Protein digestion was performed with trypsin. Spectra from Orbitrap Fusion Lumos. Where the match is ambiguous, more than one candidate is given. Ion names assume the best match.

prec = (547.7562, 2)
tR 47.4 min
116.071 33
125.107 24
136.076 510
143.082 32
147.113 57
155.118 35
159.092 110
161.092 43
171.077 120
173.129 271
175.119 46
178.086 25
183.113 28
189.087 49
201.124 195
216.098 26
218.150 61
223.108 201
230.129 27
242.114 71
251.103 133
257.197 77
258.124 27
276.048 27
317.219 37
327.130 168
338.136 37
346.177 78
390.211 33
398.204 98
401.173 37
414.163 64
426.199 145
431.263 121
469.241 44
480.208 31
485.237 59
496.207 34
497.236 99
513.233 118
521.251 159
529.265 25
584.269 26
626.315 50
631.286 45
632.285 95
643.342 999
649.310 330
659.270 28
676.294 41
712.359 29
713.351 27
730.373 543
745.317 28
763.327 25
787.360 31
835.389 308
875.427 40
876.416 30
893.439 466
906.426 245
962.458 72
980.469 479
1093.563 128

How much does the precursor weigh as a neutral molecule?
1093.498 Da. Working: subtract the proton mass 1.00728 from the m/z, then multiply by 2.

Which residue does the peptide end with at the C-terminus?
Arginine [R].

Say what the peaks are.
y1	175.119
y3	390.211
y4	521.251
y5	649.310
y6	835.389
y7	906.426
b2	189.087
y5-NH3	632.285
b2-H2O	171.077
b3-H2O	242.114
a2	161.092
imm. W	159.092

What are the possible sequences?
STAWQMNTR
Match confidence: confident, 99%
Runners-up: none